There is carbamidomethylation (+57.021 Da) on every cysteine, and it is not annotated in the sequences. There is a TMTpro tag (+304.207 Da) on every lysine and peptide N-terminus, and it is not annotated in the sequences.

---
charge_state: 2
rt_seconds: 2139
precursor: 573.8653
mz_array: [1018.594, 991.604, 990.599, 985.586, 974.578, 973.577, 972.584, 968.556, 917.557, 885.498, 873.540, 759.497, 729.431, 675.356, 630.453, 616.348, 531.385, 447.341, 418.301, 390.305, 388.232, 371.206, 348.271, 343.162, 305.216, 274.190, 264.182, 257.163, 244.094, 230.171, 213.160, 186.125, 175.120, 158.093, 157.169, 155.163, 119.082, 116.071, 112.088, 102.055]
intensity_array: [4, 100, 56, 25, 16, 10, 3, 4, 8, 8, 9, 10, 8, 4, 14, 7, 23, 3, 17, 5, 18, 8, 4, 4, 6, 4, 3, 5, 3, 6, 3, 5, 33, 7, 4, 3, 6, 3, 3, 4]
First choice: LLVENVR (confidence 0.99)
PTMs: only the fixed ones
Molecular formula: C45[13C]7H92N12[15N]2O14
Error: +5.9 ppm
Intensity explained: 40%
Backbone bonds with an ion: 6 of 6
Precursor neutral mass: 1145.716 Da
Stretches of unproven order: none
Annotated peaks:
* 175.120 = y1
* 274.190 = y2
* 388.232 = y3
* 616.348 = y5
* 729.431 = y6
* 418.301 = b1
* 531.385 = b2
* 630.453 = b3
* 759.497 = b4
* 873.540 = b5
* 158.093 = y1-NH3
* 257.163 = y2-NH3
* 371.206 = y3-NH3
* 390.305 = a1
* 343.162 = int. VEN
* 102.055 = imm E
* 112.088 = imm R-NH3
* 305.216 = cleaved tag

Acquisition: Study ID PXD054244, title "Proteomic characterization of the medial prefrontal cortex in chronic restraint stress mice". Species of origin: Mus musculus. Conditions of this sample: material: medial prefrontal cortex. The digestion used trypsin. Measurements were performed with Orbitrap Fusion Lumos as the instrument.